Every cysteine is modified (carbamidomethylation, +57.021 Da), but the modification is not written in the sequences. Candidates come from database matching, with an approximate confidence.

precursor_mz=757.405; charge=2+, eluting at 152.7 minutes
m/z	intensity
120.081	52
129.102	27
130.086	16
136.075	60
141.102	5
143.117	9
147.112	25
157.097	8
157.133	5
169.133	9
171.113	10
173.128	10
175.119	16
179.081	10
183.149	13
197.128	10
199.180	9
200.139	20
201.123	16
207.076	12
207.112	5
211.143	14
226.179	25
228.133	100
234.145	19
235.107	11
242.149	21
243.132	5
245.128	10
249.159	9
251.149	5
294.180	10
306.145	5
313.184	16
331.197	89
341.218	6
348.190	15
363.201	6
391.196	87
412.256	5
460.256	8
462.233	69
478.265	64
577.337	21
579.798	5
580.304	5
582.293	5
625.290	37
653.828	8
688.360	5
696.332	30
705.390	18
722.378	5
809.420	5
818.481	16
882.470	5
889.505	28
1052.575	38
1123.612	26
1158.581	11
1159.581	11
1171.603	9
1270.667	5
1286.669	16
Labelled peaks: y1 +K (147.112), y2 +S (234.145), y3 +P (331.197), y4 +F (478.265), y5 +V (577.337), y6 +Q (705.390), y7 +L (818.481), y8 +A (889.505), y9 +Y (1052.575), y10 +A (1123.612), y11 +Y (1286.669), b2 +(carb)-AI (228.133), b3 +Y (391.196), b4 +A (462.233), b5 +Y (625.290), b6 +A (696.332), b7 +L (809.420), y1-H2O (129.102), y1-NH3 (130.086), y3-H2O (313.184), y4-H2O (460.256), y6-NH3 (688.360), a2 (200.139), a3 (363.201), YA-CO internal (207.112), YA internal (235.107), LQ internal (242.149), FP internal (245.128), AYA internal (306.145), LQV internal (341.218), IYA internal (348.190), ALQV internal (412.256), imm F (120.081), imm Y (136.075)
Possible sequences: {"(carb)-AIYAYALQVFPSK": "99%"}
Modified residues: carbamylation on the N-terminus | Matched intensity: 78% | Protein match: Pre-mRNA-processing factor 6 (PRPF6, O94906) | Location: 561-573 | Taxon: Homo sapiens | Neutral mass: 1512.795 Da

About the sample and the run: The sample was sourced from Homo sapiens. The sample: run type: fraction series; strain: HEK293; material: cells; dose: 1 mg peptide; fraction: 04. Peptides were produced with trypsin as the protease. Fragmentation type: HCD.